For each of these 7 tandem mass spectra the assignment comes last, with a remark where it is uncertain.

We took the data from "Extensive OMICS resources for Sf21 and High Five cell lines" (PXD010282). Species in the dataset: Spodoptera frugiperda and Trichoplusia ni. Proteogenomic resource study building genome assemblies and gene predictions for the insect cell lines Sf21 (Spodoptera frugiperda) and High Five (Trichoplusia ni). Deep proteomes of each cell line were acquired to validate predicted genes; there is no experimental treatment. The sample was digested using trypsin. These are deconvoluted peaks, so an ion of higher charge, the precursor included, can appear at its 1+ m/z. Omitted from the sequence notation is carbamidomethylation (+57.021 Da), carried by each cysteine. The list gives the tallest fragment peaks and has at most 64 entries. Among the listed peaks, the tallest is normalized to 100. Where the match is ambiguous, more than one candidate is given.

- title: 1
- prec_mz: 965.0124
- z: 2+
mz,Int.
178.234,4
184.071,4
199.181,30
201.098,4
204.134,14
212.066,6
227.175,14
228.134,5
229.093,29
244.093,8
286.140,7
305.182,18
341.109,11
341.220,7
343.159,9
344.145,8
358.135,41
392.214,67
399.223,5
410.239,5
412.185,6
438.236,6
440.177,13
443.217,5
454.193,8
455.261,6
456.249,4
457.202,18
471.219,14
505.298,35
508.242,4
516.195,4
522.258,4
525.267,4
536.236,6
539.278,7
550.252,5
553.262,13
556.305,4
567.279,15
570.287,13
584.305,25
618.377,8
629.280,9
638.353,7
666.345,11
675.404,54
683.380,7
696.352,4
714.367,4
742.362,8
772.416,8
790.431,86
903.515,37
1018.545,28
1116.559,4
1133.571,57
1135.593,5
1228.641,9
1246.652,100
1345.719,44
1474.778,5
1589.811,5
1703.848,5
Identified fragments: 199.18 a2 | 201.10 internal-NN-CO | 204.13 y2 | 227.18 b2 | 228.13 internal-IN | 229.09 internal-NN | 244.09 internal-NE | 286.14 internal-IN(+0.98)G | 305.18 y3 | 341.22 b3 | 343.16 internal-NEV | 344.15 internal-LDD | 358.14 internal-NNE | 392.21 y4 | 399.22 internal-IN(+0.98)GI | 438.24 b4-NH3 | 443.22 internal-VLDD | 455.26 b4 | 457.20 internal-NNEV | 471.22 internal-INNE | 505.30 y5 | 556.31 a5 | 584.31 b5 | 618.38 y6 | 666.35 b6-NH3 | 675.40 y7 | 772.42 y8-H2O | 790.43 y8 | 903.52 y9 | 1018.55 y10 | 1133.57 y11 | 1228.64 y12-H2O | 1246.65 y12 | 1345.72 y13
Top hit: LINNEVLDDIN(+0.98)GIISTGK
Certainty: 0.99
Calculated mass: 1928.0102 Da
Intensity explained: 80%
Order not shown by the fragments: G17-K18

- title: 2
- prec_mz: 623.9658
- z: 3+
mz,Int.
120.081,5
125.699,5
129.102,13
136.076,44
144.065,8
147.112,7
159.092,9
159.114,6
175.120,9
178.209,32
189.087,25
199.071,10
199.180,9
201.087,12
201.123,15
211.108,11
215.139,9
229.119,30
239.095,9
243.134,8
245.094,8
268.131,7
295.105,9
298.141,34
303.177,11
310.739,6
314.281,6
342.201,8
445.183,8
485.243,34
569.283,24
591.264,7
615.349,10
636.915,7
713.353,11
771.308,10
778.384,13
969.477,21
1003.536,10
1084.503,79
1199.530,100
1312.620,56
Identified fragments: 175.12 y1 | 189.09 a2 | 199.07 b2-H2O | 201.12 internal-TV | 211.11 internal-VE-H2O | 215.14 internal-LT | 229.12 internal-VE | 243.13 internal-EL | 298.14 b3-H2O | 303.18 y2 | 342.20 internal-VEL | 485.24 y8++ | 569.28 y4 | 591.26 y10-H2O++ | 713.35 y12++ | 969.48 y8 | 1084.50 y9 | 1199.53 y10 | 1312.62 y11
Top hit: DTVELLDN(+0.98)GLTEHEQR
Certainty: 0.99
Calculated mass: 1868.8752 Da
Intensity explained: 67%
Order not shown by the fragments: D1-E4, G9-E12, H13-E14

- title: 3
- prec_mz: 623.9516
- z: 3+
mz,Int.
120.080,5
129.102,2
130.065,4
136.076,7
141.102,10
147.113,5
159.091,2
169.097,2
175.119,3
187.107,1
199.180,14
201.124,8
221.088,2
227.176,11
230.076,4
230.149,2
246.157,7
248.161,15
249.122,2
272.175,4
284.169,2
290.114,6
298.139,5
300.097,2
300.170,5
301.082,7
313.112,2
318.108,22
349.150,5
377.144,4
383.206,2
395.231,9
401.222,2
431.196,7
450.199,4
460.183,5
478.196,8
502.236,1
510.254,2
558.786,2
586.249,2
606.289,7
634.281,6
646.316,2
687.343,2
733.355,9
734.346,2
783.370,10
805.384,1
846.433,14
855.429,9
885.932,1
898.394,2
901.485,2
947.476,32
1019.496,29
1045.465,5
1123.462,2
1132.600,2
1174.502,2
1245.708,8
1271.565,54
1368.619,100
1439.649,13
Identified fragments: 120.08 F immonium | 141.10 internal-AP-CO | 159.09 W immonium | 169.10 internal-AP | 175.12 y1 | 246.16 y2 | 290.11 a2 | 300.10 b2-H2O | 318.11 b2 | 431.20 b3 | 502.24 b4 | 586.25 internal-PPEFD | 646.32 y6 | 783.37 y7 | 898.39 y8 | 1045.47 y9 | 1174.50 y10 | 1271.57 y11 | 1368.62 y12 | 1439.65 y13
Top hit: DW(+15.99)IAPPEFDHAEAEAR
Certainty: 0.75

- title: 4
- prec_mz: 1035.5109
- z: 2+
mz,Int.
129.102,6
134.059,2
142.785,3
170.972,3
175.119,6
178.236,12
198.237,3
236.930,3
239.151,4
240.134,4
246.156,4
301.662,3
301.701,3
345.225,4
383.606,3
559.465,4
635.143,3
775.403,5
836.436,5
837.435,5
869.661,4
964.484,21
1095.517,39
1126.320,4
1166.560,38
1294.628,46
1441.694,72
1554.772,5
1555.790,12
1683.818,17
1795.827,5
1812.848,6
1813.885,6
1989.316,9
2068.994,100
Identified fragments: 175.12 y1 | 239.15 b2-H2O | 240.13 b2-NH3 | 246.16 y2 | 345.23 y3 | 775.40 b6 | 836.44 y7 | 837.44 y7 13C | 964.48 y8 | 1095.52 y9 | 1166.56 y10 | 1294.63 y11 | 1441.69 y12 | 1554.77 y13 | 1683.82 y14 | 1795.83 y15-NH3 | 1812.85 y15
Top hit: KQEELFQAMQAQYEVAR via the M+1 peak
Certainty: 0.99
Calculated mass: 2068.0048 Da
Intensity explained: 61%
Order not shown by the fragments: K1-Q2, A11-E14

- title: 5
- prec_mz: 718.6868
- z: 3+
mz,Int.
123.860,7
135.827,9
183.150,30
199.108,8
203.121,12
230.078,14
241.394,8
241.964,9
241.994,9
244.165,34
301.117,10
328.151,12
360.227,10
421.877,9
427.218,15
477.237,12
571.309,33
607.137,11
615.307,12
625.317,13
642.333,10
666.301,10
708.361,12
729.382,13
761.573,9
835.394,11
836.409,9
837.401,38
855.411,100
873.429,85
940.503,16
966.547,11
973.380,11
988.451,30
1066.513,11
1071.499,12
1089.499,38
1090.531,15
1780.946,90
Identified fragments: 199.11 b2 | 244.17 y2 | 328.15 b3 | 427.22 internal-ETPV | 571.31 y5 | 625.32 b6 | 642.33 y6 | 708.36 b7-H2O | 729.38 y7 | 837.40 b8-H2O | 855.41 b8 | 873.43 y9 | 988.45 y10 | 1071.50 y11-H2O | 1089.50 y11
Top hit: TPETPVTEPITN(+0.98)GSSAPETPK
Certainty: 0.90
Calculated mass: 2153.0376 Da
Intensity explained: 56%
Order not shown by the fragments: T1-P2, T4-V6, T7-E8, P9-I10, G13-S14, P17-T19, P20-K21

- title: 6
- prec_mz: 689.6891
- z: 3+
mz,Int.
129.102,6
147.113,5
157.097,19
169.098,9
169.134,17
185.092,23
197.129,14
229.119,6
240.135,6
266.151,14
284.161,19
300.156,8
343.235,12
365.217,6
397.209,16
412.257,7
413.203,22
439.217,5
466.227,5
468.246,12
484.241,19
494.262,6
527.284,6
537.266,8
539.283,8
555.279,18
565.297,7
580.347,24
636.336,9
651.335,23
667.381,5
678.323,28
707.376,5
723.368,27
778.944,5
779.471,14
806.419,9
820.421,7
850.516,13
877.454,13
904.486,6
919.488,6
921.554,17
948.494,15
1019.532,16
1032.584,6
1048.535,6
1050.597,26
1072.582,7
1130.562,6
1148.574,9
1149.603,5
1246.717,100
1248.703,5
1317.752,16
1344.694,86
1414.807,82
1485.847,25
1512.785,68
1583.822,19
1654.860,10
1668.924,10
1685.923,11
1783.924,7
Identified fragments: 129.10 y1-H2O | 147.11 y1 | 157.10 a2 | 169.10 internal-AP | 169.13 internal-PV-CO | 185.09 b2 | 197.13 internal-PV | 229.12 internal-VE | 240.14 internal-AAP | 266.15 b3-H2O | 284.16 b3 | 300.16 internal-VEA | 343.24 y3 | 365.22 internal-PAPV | 397.21 internal-PVEA | 412.26 y4-H3PO4 | 413.20 b4 | 466.23 b5-H2O | 468.25 internal-PVEAA | 484.24 b5 | 494.26 internal-PAPVE | 527.28 a6 | 537.27 b6-H2O | 539.28 internal-PVEAAA | 555.28 b6 | 565.30 internal-PVEAAP | 580.35 y6-H3PO4 | 678.32 y6 | 723.37 b8 | 778.94 y17-H3PO4++ | 806.42 y7 | 820.42 b9 | 850.52 y9-H3PO4 | 877.45 y8 | 919.49 b10 | 921.55 y10-H3PO4 | 948.49 y9 | 1019.53 y10 | 1048.54 b11 | 1050.60 y11-H3PO4 | 1130.56 y11-H2O | 1148.57 y11 | 1246.72 y13-H3PO4 | 1317.75 y14-H3PO4 | 1344.69 y13 | 1414.81 y15-H3PO4 | 1485.85 y16-H3PO4 | 1512.79 y15 | 1583.82 y16 | 1654.86 y17 | 1685.92 y18-H3PO4
Top hit: SPVEAAPAPVEAAAKPAS(+79.97)PVK
Certainty: 0.98
Calculated mass: 2066.0449 Da
Intensity explained: 90%
Order not shown by the fragments: S1-P2, P7-A8, P16-S18, P19-V20

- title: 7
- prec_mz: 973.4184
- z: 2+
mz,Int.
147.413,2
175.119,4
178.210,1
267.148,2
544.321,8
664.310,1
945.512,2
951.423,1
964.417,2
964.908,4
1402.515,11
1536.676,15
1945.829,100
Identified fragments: 175.12 y1 | 267.15 a2 | 544.32 y5 | 964.42 prec-H2O++ | 964.91 prec-NH3++ | 1402.52 b12 | 1536.68 y14 | 1945.83 prec
Top hit: FFDANYGGTEYDAVAQR and a sodium ion in place of a proton (+21.982 Da), position not fixed by the fragments
Certainty: 0.40